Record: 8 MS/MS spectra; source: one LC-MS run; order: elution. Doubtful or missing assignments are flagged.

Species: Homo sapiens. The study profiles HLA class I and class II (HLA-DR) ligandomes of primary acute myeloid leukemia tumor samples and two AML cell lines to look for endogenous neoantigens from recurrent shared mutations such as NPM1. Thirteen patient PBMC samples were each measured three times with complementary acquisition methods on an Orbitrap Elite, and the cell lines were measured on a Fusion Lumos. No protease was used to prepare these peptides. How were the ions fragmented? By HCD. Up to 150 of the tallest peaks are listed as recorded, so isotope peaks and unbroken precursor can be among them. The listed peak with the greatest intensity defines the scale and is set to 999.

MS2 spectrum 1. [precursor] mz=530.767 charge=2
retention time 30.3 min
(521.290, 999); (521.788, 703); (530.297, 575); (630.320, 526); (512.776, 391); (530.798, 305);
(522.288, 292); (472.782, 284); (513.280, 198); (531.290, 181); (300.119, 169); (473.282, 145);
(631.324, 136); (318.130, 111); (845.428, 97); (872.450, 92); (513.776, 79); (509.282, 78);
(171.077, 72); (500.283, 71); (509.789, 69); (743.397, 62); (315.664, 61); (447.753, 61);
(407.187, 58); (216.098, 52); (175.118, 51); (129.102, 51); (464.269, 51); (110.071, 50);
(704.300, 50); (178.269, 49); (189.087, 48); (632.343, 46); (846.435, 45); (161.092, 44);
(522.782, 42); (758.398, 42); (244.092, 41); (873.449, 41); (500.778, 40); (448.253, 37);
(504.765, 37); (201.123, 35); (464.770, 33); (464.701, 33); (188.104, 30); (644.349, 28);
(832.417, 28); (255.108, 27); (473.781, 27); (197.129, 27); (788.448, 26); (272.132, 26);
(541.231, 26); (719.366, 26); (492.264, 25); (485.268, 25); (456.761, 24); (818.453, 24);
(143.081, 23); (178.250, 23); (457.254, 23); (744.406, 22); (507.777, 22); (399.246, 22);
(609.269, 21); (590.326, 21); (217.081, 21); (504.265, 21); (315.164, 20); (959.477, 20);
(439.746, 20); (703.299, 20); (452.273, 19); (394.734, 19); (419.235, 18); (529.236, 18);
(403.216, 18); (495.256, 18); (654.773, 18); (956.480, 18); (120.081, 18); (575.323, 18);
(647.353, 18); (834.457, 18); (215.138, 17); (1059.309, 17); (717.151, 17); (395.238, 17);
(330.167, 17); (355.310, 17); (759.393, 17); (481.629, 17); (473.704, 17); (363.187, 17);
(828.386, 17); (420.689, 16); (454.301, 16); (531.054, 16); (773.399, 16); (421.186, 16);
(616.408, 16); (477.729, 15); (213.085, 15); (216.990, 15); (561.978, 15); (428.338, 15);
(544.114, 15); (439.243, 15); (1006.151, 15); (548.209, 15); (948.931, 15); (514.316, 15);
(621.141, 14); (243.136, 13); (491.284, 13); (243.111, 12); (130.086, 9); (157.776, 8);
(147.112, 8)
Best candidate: TSEIPQTER
Confidence: 90%
Share of listed intensity explained: 18%
From protein: SAP domain-containing ribonucleoprotein (SARNP, P82979)
Residues: 94-102
Fragment ions:
a2 161.09
b2-H2O 171.08
y1 175.12
b2 189.09
b3-H2O 300.12
y5 2+ 315.66
b3 318.13
internal SEI 330.17
y5 630.32
y5 isotope 631.32
y6 743.40
y6 isotope 744.41
y7 872.45
y7 isotope 873.45
y8 959.48

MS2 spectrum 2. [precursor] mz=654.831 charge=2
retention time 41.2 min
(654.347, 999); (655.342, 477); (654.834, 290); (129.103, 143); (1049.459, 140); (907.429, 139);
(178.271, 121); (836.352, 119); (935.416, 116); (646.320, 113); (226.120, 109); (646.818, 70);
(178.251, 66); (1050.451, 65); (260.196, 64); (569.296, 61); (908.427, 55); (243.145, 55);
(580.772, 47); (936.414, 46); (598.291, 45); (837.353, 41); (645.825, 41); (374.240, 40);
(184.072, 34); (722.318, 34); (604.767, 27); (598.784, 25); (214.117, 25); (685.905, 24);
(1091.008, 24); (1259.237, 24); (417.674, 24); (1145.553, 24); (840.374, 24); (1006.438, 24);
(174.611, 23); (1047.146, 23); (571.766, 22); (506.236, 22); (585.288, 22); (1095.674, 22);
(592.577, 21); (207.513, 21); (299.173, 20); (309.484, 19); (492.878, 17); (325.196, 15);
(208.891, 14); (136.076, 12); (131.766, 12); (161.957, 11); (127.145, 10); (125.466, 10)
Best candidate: DRYASENVNKL
Confidence: 95%
Share of listed intensity explained: 27%
Fragment ions:
Imm-Y 136.08
y2 260.20
y3 374.24
b4 506.24
b10-NH3 2+ 580.77
parent-H2O 2+ 645.83
parent-NH3 2+ 646.32
parent-NH3 2+ isotope 646.82
b6 722.32
b7 836.35
b7 isotope 837.35
a8 907.43
a8 isotope 908.43
b8 935.42
b8 isotope 936.41
b9 1049.46

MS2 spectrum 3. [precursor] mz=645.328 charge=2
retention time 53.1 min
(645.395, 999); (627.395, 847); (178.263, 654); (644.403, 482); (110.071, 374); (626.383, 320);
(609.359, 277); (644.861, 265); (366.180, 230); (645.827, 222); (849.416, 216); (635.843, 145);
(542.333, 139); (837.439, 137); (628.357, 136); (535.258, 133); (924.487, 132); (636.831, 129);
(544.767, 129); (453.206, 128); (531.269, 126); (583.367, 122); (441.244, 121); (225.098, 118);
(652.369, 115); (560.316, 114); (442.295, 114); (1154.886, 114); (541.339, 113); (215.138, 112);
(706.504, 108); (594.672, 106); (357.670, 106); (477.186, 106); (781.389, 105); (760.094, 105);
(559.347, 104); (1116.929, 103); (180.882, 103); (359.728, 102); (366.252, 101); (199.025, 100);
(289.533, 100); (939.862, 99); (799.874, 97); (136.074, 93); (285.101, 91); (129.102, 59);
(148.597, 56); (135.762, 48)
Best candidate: DLHSPEAVHTAL
Confidence: 80%
Fragment ions:
Imm-H 110.07
b3 366.18
y4 441.24
b4 453.21
y10 2+ 531.27
b10-H2O 2+ 535.26
y8 837.44
b8 849.42
y9 924.49

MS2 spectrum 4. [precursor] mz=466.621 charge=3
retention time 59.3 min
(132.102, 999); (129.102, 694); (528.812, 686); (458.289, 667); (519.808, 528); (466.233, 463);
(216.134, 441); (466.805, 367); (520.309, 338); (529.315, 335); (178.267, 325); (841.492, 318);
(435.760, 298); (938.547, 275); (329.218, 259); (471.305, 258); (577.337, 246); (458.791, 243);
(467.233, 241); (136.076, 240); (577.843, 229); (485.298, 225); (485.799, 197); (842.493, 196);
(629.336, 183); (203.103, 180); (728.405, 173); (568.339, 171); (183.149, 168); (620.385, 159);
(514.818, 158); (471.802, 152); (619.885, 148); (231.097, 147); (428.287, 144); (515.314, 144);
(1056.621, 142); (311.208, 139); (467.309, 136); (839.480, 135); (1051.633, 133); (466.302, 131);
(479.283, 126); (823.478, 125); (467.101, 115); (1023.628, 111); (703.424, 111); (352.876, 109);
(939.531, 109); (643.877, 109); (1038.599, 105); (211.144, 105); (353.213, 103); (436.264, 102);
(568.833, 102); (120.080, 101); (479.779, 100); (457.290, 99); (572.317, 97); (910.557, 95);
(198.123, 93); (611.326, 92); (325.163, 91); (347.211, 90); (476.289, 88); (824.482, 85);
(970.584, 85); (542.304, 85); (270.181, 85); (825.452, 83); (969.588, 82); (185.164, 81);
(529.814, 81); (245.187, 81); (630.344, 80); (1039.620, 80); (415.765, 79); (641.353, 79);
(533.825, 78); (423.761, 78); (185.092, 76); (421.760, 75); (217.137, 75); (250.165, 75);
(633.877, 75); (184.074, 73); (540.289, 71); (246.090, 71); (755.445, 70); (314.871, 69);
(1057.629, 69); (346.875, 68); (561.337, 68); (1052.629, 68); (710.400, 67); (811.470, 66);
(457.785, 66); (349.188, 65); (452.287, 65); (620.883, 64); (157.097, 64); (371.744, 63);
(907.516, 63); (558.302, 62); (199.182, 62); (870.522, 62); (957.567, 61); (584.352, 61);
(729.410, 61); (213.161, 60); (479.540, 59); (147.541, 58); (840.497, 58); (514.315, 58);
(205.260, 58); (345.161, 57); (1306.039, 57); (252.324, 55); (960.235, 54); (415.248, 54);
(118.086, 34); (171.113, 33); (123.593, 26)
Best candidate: SKLVASRQVSPLL
Confidence: 98%
Share of listed intensity explained: 37%
From protein: Meiosis regulator and mRNA stability factor 1 (MARF1, Q9Y4F3)
Residues: 737-749
Fragment ions:
y1 132.10
b2-H2O 198.12
b2 216.13
b2 isotope 217.14
y2 245.19
b5 2+ 250.17
b3-H2O 311.21
b3 329.22
b4 428.29
b8 2+ 435.76
b8 2+ isotope 436.26
b9-H2O 2+ 476.29
b9 2+ 485.30
b9 2+ isotope 485.80
b10-H2O 2+ 519.81
b10-H2O 2+ isotope 520.31
b10 2+ 528.81
b10 2+ isotope 529.32
b10 2+ 2nd isotope 529.81
b6-H2O 568.34
b11-NH3 2+ 568.83
b11 2+ 577.34
b11 2+ isotope 577.84
b12 2+ 633.88
b8 870.52
b9 969.59
b9 isotope 970.58
b10-H2O 1038.60
y10-H2O 1051.63
y10-H2O isotope 1052.63
b10 1056.62
b10 isotope 1057.63

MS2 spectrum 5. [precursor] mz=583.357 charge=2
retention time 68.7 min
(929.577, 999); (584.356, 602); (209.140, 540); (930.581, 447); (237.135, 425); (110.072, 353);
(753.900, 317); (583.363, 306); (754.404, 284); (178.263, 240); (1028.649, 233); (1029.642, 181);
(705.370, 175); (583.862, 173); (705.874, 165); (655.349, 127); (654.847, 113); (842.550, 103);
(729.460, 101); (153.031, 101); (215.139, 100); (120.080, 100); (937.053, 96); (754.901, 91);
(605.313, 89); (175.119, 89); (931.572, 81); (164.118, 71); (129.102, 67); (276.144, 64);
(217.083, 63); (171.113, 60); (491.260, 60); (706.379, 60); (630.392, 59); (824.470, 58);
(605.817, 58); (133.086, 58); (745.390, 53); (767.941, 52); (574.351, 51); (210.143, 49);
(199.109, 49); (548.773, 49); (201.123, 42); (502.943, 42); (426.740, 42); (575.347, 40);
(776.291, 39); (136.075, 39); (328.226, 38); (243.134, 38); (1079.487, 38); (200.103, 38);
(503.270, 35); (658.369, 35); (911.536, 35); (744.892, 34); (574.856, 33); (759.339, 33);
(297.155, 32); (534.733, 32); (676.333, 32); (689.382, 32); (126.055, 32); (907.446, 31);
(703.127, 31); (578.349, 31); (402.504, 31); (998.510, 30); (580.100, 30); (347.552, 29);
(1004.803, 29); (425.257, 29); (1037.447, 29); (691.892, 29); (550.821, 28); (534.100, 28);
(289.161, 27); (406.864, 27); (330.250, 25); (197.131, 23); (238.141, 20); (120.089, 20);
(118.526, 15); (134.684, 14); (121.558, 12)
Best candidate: HVSLVQLTLR
Confidence: 95%
Share of listed intensity explained: 41%
From protein: Proliferating cell nuclear antigen (PCNA, P12004)
Residues: 44-53
Fragment ions:
Imm-H 110.07
y1 175.12
internal SL 201.12
a2 209.14
a2 isotope 210.14
internal LT 215.14
b2 237.14
b2 isotope 238.14
parent-H2O 2+ 574.35
parent-H2O 2+ isotope 574.86
y5 630.39
y6 729.46
y7 842.55
y8 929.58
y8 isotope 930.58
y9 1028.65

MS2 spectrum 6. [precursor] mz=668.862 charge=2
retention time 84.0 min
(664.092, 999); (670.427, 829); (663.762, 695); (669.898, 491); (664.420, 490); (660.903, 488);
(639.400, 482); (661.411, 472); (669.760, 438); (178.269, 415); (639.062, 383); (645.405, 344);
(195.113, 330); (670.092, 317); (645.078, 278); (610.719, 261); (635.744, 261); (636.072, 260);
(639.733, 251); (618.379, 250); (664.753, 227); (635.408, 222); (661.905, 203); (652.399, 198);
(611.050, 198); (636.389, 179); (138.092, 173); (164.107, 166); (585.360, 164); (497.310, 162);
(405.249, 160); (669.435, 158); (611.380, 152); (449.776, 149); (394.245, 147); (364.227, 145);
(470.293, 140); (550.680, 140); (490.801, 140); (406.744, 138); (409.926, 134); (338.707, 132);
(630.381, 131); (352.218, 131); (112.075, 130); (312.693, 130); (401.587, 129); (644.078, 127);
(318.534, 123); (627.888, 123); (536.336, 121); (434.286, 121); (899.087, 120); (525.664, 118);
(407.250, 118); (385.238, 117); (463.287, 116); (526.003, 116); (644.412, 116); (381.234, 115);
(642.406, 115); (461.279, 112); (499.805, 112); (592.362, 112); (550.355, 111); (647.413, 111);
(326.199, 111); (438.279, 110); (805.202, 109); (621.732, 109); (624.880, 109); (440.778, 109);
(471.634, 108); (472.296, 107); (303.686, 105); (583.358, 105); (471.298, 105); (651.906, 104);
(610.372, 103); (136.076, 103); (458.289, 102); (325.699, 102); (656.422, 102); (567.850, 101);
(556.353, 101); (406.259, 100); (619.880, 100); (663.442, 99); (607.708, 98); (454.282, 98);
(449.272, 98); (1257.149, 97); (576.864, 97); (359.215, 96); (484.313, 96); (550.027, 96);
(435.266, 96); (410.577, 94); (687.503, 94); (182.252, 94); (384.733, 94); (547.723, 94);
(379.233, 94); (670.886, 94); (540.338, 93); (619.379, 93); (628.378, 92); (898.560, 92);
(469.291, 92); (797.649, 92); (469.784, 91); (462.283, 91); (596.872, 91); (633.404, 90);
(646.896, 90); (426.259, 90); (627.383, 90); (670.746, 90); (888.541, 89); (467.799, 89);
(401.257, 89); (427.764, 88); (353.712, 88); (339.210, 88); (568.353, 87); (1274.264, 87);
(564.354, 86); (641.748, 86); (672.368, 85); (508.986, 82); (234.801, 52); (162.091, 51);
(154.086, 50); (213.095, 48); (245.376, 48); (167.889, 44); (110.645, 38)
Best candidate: none found

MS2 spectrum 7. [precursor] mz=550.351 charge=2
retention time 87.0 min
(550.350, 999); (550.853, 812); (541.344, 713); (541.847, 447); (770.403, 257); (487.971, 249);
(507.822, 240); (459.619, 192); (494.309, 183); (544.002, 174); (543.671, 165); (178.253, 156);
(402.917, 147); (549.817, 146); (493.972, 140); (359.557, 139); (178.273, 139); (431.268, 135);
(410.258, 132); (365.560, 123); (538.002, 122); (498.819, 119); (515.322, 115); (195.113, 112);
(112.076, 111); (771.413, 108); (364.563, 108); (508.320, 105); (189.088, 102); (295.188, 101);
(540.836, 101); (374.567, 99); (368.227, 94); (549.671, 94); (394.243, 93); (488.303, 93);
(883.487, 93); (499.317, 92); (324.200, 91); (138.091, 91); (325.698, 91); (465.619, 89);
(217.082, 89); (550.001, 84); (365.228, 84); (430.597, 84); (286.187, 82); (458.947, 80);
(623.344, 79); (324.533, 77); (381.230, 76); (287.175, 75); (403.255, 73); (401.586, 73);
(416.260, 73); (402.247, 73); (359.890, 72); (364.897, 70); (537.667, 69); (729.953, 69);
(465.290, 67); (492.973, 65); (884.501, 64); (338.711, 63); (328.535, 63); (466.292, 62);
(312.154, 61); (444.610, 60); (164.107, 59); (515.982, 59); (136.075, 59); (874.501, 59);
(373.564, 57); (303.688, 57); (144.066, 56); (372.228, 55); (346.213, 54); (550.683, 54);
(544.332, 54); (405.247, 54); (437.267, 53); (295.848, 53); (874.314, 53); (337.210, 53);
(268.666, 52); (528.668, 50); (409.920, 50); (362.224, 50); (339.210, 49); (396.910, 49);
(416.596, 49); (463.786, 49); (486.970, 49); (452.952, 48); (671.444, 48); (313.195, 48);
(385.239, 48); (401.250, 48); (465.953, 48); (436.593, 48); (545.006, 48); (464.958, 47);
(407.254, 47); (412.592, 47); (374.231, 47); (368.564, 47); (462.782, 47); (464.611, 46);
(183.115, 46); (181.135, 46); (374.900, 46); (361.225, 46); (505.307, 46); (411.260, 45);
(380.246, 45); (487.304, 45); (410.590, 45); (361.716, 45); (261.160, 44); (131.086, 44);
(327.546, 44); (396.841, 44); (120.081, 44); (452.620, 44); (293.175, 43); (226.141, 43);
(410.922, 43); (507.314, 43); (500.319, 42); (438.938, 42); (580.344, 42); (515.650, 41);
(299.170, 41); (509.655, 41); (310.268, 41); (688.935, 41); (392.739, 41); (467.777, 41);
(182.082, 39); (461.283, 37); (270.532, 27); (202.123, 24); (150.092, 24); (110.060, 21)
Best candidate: no confident match

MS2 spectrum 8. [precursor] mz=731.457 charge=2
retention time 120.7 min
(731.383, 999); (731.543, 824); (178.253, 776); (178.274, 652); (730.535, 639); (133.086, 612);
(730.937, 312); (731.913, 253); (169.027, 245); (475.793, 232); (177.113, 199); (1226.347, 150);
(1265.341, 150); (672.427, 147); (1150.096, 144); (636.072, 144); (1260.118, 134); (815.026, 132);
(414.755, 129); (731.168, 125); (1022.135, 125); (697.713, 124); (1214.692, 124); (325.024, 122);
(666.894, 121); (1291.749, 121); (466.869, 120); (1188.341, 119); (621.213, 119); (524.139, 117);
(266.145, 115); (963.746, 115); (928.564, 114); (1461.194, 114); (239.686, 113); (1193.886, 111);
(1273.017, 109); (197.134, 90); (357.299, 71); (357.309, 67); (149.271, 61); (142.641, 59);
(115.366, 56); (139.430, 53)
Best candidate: none found